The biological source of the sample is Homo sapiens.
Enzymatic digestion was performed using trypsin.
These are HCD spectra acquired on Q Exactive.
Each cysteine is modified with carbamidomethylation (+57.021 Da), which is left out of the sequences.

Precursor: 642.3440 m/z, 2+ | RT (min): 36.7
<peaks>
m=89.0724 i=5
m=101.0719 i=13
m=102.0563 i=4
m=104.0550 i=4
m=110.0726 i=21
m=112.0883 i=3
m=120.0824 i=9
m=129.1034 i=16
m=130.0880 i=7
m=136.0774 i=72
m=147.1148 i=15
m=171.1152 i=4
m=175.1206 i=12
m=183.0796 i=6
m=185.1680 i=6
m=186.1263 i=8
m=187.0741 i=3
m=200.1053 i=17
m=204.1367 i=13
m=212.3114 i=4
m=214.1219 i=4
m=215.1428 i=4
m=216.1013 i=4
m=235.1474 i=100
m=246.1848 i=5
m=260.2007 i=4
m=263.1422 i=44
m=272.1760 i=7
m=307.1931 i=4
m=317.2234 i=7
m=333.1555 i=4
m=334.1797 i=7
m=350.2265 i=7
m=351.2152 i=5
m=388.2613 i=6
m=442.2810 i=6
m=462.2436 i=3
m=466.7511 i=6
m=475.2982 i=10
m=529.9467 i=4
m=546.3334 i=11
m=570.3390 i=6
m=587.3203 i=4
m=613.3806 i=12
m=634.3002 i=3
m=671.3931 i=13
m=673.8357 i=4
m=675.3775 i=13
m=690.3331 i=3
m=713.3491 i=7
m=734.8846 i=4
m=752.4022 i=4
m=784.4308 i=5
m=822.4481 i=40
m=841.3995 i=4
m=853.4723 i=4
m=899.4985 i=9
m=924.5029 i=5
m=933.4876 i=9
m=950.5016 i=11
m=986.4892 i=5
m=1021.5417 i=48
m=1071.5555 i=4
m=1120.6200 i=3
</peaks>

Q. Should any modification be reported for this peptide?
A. None to report.

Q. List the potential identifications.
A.
  YVAQFEASALGK (99%)

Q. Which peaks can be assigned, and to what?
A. 147.1148 -> y1 +K, 204.1367 -> y2 +G, 317.2234 -> y3 +L, 388.2613 -> y4 +A, 475.2982 -> y5 +S, 546.3334 -> y6 +A, 675.3775 -> y7 +E, 822.4481 -> y8 +F, 950.5016 -> y9 +Q, 1021.5417 -> y10 +A, 1120.6200 -> y11 +V, 263.1422 -> b2 +YV, 334.1797 -> b3 +A, 462.2436 -> b4 +Q, 129.1034 -> y1-H2O, 130.0880 -> y1-NH3, 186.1263 -> y2-H2O, 933.4876 -> y9-NH3, 466.7511 -> y9-H2O²⁺, 235.1474 -> a2, 171.1152 -> int VA, 200.1053 -> int AQ, 101.0719 -> imm Q, 102.0563 -> imm E, 120.0824 -> imm F, 136.0774 -> imm Y

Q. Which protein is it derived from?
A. Apolipoprotein A-I (APOA1, P15497, Bos taurus), residues 52 to 63.

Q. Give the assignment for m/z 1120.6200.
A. Peak m/z 1120.6200 -> y11: the last 11 residues (VAQFEASALGK), charge 1+.

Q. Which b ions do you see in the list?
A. b2, b3 and b4.